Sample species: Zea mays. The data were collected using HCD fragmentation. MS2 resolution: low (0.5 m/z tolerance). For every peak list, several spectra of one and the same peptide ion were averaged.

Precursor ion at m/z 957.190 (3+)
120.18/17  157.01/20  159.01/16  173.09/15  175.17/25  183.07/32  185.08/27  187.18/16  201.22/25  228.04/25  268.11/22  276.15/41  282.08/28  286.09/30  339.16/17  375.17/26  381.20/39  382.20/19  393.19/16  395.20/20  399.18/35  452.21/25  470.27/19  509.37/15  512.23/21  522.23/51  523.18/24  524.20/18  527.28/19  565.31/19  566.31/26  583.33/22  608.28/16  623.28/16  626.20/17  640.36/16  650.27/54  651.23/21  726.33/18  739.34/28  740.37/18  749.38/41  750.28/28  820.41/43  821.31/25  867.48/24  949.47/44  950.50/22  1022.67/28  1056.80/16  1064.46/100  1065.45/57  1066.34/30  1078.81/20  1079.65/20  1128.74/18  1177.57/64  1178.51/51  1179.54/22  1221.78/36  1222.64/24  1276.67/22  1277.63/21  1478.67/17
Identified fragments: 175.17 = y1 | 276.15 = y2 | 375.17 = y3 | 522.23 = y4 | 650.27 = y5 | 749.38 = y6 | 820.41 = y7 | 949.47 = y8 | 1064.46 = y9 | 1177.57 = y10 | 1276.67 = y11 | 1478.67 = y13 | 185.08 = b2 | 286.09 = b3 | 399.18 = b4 | 512.23 = b5 | 583.33 = b6 | 640.36 = b7 | 739.34 = b8 | 268.11 = b3-H2O | 381.20 = b4-H2O | 565.31 = b6-H2O | 157.01 = y1-H2O or a2 | 523.18 = y4 13C | 651.23 = y5 13C | 740.37 = b8 13C | 821.31 = y7 13C | 950.50 = y8 13C | 1065.45 = y9 13C | 1178.51 = y10 13C | 1277.63 = y11 13C
Suggested sequence: ALTLLAGVQ[Deamidated]PIAIESDVIDEAVQFVTR
P(correct): 0.95
Alternative assignments: n/a
PTMs: deamidation on Q9
Chemical formula: C129H213N31O42
Theoretical neutral mass: 2868.5484 Da
Matched intensity: 60%
Order taken from the database: A1-L2, Q9-E14, S15-D16